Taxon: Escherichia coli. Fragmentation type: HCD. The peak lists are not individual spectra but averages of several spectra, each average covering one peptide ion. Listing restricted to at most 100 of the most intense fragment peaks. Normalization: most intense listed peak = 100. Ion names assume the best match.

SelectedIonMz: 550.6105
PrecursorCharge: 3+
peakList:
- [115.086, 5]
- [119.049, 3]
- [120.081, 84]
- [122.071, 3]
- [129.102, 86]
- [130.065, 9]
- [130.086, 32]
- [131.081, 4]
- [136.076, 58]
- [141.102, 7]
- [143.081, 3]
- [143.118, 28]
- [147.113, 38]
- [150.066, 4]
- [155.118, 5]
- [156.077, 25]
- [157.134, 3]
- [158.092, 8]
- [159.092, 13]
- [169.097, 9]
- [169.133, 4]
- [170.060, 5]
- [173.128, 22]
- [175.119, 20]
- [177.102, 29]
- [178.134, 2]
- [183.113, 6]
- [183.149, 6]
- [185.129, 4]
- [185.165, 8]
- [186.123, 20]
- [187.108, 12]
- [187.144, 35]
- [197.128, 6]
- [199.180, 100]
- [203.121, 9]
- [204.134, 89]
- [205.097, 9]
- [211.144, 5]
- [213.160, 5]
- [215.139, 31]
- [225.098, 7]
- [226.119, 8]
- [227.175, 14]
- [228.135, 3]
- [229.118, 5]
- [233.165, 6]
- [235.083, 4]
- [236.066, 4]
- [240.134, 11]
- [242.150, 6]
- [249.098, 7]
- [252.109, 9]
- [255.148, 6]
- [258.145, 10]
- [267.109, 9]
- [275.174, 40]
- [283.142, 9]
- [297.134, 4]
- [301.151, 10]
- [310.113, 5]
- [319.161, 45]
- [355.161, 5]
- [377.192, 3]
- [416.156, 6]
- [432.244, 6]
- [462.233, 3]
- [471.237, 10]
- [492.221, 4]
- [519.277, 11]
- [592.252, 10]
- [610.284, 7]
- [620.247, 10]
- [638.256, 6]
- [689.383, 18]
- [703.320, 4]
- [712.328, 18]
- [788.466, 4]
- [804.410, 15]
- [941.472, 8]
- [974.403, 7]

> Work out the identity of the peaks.
y(1) +K (147.113), y(2) +G (204.134), y(3) +D (319.161), y(4) +I (432.244), y(5) +S (519.277), y(7) +GI (689.383), y(8) +N(deam) (804.410), y(9) +H (941.472), y(9)²⁺ (471.237), y(11)²⁺ +YD (610.284), y(13)²⁺ +GF (712.328), b(2) +LI (227.175), y(1)-H2O (129.102), y(1)-NH3 (130.086), y(2)-H2O (186.123), y(2)-NH3 (187.108), y(3)-H2O (301.151), y(9)-H2O²⁺ (462.233), y(13)-H2O²⁺ (703.320), a(2) (199.180), internal-GF-CO (177.102), internal-GF (205.097), internal-ID (229.118), internal-GIS-H2O (240.134), internal-GIS (258.145), internal-HN(deam)G (310.113), internal-YDH (416.156), immonium F (120.081), immonium Y (136.076)

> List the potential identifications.
1. LIGFYDHN(deam)GISIDGK - 99%

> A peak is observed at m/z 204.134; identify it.
That's y(2) at m/z 204.134, in other words the last 2 residues (GK), charge 1+.

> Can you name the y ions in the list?
y1, y2, y3, y4, y5, y7, y8, y9, y11 and y13.

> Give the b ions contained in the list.
b2.

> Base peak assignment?
m/z 199.180 is a(2): the first 2 residues (LI), charge 1+, minus CO.